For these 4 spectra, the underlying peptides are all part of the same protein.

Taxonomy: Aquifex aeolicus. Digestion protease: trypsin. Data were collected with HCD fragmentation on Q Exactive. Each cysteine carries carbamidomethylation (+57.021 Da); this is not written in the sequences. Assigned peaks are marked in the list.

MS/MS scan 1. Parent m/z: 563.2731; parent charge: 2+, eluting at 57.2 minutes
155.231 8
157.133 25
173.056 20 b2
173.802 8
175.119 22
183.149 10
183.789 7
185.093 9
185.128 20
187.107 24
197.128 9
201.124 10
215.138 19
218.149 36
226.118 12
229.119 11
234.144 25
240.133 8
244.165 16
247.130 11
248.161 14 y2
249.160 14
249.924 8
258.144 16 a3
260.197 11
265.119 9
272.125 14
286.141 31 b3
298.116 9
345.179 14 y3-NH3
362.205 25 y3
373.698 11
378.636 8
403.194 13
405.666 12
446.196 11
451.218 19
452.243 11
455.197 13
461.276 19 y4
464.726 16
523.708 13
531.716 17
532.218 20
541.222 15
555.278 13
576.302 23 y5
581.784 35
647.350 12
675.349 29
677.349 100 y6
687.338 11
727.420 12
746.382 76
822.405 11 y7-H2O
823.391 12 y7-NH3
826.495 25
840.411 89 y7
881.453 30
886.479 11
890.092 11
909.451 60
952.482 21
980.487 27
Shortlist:
#1 GDLYTDVNTK | 0.99

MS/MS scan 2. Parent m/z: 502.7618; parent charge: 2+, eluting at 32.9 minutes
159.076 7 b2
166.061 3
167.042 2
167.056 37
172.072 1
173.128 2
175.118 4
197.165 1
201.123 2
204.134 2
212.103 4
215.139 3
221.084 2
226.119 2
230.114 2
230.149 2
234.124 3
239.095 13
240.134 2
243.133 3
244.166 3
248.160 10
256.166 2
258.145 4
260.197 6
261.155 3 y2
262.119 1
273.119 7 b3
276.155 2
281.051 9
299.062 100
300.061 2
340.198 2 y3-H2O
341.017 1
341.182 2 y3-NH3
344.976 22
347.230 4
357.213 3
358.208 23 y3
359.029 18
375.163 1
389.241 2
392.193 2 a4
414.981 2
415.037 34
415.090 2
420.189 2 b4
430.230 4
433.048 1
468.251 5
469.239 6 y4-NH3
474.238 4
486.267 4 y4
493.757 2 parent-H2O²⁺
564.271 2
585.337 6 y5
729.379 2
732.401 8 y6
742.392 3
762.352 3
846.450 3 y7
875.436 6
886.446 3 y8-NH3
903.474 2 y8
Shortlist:
#1 TGNFVQPNK | 0.99

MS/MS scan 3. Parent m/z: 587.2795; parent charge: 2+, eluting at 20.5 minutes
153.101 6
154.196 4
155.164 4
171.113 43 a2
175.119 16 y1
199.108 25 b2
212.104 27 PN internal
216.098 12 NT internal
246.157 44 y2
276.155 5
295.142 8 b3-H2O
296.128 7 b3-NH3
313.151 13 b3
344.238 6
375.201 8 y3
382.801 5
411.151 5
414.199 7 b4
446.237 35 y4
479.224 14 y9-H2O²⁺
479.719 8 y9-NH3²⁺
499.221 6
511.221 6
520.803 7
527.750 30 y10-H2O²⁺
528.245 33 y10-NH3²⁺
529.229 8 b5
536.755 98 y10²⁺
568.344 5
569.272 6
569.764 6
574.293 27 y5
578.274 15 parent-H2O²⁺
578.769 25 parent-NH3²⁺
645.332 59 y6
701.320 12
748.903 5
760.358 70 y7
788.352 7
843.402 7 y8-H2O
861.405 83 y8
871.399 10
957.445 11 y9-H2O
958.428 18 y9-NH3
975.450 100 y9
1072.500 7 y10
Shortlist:
#1 TPNTDAQAEAR | 0.99

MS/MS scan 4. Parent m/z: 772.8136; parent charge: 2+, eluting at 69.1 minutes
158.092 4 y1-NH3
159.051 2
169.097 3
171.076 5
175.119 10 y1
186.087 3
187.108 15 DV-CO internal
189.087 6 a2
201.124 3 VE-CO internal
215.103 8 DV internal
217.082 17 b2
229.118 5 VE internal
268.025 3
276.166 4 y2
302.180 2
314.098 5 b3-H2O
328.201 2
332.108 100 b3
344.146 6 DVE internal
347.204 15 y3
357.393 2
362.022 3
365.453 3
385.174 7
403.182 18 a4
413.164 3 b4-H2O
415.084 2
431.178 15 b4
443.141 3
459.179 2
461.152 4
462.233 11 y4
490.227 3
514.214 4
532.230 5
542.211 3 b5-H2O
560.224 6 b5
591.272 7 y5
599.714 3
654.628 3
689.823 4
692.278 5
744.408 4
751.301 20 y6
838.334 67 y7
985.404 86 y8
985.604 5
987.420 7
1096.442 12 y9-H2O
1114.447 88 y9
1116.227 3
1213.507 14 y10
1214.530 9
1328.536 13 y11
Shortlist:
#1 TDDVEFSCEDATR | 0.99

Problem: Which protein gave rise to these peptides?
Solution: 2-isopropylmalate synthase (leuA, O67862).

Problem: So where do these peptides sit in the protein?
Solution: TDDVEFSCEDATR (133-145), GDLYTDVNTK (256-265), TGNFVQPNK (278-286), TPNTDAQAEAR (457-467).

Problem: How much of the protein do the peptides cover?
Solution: The protein has 520 residues and they cover 43 of them (8%).